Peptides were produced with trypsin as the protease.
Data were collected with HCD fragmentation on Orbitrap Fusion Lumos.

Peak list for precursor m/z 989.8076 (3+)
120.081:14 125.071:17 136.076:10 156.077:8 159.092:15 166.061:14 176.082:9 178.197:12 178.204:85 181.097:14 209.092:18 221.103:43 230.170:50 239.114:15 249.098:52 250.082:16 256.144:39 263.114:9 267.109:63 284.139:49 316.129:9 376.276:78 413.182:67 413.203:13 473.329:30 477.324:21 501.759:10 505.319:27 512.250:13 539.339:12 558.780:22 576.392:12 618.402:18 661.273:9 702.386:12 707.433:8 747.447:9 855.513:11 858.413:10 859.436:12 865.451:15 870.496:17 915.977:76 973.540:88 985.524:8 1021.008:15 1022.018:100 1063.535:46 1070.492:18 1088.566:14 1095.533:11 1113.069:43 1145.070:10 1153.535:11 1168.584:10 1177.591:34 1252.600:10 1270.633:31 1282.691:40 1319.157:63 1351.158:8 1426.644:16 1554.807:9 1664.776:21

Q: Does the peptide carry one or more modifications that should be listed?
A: Yes, this peptide carries oxidation on M7 and a TMT 6/10/11-plex tag on K21.

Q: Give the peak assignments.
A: y14 2+ (1022.018); y6 (973.540); y1 (376.276); y12 2+ (915.977); internal PWE (413.182); b2 (267.109); y19-CH4SO 2+ (1319.157); b2-H2O (249.098); cleaved tag (230.170); y15-CH4SO 2+ (1063.535); y16-CH4SO 2+ (1113.069); y2 (505.319); y3 (618.402); a2 (239.114); Imm-W (159.092); Imm-F (120.081); y7 (1088.566); internal PWEV (512.250); y11 2+ (859.436); y15 2+ (1095.533); y16 2+ (1145.070); Imm-Y (136.076); y4 (747.447); b5-H2O (661.273); y10 (1554.807); y19 2+ (1351.158)

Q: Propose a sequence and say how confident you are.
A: EHPWEVM(ox)PDLYFYRDPEEIEK(tmt)
Estimated probability: 99%

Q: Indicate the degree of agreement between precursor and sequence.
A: The theoretical value, m/z 989.8073, yields a relative error of +0.3 ppm.

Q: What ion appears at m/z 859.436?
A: That peak, m/z 859.436, is y11 2+: the last 11 residues (YFYRDPEEIEK), charge 2+.

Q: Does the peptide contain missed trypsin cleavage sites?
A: Cleavage did not occur after R14; the total is 1.